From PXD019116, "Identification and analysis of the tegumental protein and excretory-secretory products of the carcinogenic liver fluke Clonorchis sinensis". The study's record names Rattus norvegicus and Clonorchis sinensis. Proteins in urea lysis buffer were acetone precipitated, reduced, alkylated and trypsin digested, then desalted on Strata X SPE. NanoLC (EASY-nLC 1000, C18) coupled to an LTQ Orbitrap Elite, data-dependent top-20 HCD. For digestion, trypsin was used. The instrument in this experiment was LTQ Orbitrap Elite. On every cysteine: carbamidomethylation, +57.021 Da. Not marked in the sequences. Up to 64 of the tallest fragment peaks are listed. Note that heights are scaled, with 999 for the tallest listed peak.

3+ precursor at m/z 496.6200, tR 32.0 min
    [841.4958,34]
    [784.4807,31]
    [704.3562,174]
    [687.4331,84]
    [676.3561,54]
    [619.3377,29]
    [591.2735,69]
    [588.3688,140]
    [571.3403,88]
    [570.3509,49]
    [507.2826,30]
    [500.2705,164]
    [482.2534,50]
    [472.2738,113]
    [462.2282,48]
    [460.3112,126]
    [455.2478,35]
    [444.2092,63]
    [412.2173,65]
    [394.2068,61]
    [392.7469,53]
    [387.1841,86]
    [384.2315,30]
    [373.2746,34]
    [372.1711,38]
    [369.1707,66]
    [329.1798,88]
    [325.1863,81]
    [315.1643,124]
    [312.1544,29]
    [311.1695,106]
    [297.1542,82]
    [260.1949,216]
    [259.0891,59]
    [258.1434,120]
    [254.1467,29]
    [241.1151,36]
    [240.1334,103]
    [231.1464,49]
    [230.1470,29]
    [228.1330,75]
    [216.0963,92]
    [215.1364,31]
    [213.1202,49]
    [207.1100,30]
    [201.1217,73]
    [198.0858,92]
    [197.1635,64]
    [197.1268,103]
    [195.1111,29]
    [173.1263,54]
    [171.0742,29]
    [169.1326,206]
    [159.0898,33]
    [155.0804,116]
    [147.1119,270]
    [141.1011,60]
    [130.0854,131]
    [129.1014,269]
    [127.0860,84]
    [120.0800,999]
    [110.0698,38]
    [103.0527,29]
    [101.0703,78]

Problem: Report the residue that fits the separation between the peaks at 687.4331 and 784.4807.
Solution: The difference is 97.0476, which corresponds to proline (P), residue mass 97.0528.

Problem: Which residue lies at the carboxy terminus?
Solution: Lysine, i.e. K.

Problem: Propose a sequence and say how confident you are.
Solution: KEEIFGPVQSILK
Conf.: secure

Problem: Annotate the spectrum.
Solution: 101.0703 (imm. Q), 120.0800 (imm. F), 127.0860 (int GP-28), 129.1014 (y1-18), 130.0854 (y1-17), 147.1119 (y1), 155.0804 (int GP), 169.1326 (int PV-28), 173.1263 (int SI-28), 197.1268 (int PV), 198.0858 (int QS-18), 201.1217 (int SI), 216.0963 (int QS), 228.1330 (int VQ), 230.1470 (a2), 240.1334 (b2-18), 241.1151 (b2-17), 254.1467 (int GPV), 258.1434 (b2), 259.0891 (int EE), 260.1949 (y2), 311.1695 (int QSI-18), 315.1643 (b5-18^2), 325.1863 (int PVQ), 329.1798 (int QSI), 369.1707 (b3-18), 372.1711 (int EEI), 373.2746 (y3), 384.2315 (y7-17^2), 387.1841 (b3), 392.7469 (y7^2), 412.2173 (int PVQS), 460.3112 (y4), 472.2738 (a4), 482.2534 (b4-18), 500.2705 (b4), 570.3509 (y5-18), 571.3403 (y5-17), 588.3688 (y5), 687.4331 (y6), 704.3562 (b6), 784.4807 (y7), 841.4958 (y8)

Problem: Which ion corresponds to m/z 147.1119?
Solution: You are looking at y1 at m/z 147.1119, which corresponds to the last residue (K), charge 1+.

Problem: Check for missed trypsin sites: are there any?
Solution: n = 1; after K1.

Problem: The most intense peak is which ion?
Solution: m/z: 120.0800 | Ion: imm. F | Description: the immonium ion of phenylalanine